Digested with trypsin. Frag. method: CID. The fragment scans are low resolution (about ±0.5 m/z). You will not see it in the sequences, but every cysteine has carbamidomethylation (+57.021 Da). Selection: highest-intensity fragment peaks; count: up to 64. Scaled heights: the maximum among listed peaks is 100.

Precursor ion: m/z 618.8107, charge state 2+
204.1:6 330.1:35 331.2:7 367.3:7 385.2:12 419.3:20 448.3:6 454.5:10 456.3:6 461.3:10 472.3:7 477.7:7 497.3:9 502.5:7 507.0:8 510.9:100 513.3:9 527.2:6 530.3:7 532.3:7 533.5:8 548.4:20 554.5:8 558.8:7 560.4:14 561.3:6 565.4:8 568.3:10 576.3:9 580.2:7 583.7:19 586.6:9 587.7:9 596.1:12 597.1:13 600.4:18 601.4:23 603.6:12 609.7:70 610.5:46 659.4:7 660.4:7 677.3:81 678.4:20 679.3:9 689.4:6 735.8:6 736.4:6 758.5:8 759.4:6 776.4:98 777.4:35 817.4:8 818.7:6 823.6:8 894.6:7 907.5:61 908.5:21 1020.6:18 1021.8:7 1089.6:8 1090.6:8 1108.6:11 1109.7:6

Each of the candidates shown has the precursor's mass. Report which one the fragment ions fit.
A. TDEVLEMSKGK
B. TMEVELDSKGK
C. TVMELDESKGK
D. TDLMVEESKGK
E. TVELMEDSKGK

D

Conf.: high, 99%
Identified fragments:
- 204.1: y2
- 330.1: b3
- 419.3: y4
- 454.5: y8(2+)
- 461.3: b4
- 510.9: y9(2+)
- 530.3: y5-18
- 548.4: y5
- 560.4: b5
- 561.3: b5 13C
- 568.3: y10(2+)
- 609.7: precursor-18(2+)
- 659.4: y6-18
- 677.3: y6
- 678.4: y6 13C
- 689.4: b6
- 758.5: y7-18
- 776.4: y7
- 777.4: y7 13C
- 907.5: y8
- 908.5: y8 13C
- 1020.6: y9
- 1021.8: y9 13C